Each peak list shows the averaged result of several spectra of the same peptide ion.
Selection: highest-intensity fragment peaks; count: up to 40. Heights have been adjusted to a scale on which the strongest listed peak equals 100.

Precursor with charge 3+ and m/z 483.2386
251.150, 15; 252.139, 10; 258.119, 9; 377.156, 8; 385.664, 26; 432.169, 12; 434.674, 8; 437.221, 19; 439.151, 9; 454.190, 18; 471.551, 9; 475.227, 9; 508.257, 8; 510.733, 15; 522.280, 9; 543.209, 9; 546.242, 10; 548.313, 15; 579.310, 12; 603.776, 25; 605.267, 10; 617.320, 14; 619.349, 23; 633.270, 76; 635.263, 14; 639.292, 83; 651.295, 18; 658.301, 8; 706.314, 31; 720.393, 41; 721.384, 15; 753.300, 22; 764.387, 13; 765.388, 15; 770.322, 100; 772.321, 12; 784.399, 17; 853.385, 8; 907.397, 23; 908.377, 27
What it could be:
  GLAWLHHSC[Carbamidomethyl]NPR, secure
Formula: C63H94N22O16S
Residues whose order the peaks leave open: G1-L2, C9-R12
Peak labels:
251.150, 15 "internal-LH"; 252.139, 10 "?"; 258.119, 9 "internal-AW"; 377.156, 8 "y6-NH3++"; 385.664, 26 "y6++"; 432.169, 12 "?"; 434.674, 8 "?"; 437.221, 19 "internal-WLH"; 439.151, 9 "?"; 454.190, 18 "y7++"; 471.551, 9 "?"; 475.227, 9 "internal-LHHS"; 508.257, 8 "internal-AWLH"; 510.733, 15 "y8++"; 522.280, 9 "?"; 543.209, 9 "?"; 546.242, 10 "y4"; 548.313, 15 "?"; 579.310, 12 "?"; 603.776, 25 "y9++"; 605.267, 10 "?"; 617.320, 14 "?"; 619.349, 23 "?"; 633.270, 76 "y5"; 635.263, 14 "?"; 639.292, 83 "y10++"; 651.295, 18 "?"; 658.301, 8 "?"; 706.314, 31 "?"; 720.393, 41 "?"; 721.384, 15 "?"; 753.300, 22 "y6-NH3"; 764.387, 13 "?"; 765.388, 15 "?"; 770.322, 100 "y6"; 772.321, 12 "?"; 784.399, 17 "?"; 853.385, 8 "?"; 907.397, 23 "y7"; 908.377, 27 "?"

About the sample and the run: The sample comes from Zea mays. The fragmentation method was CID.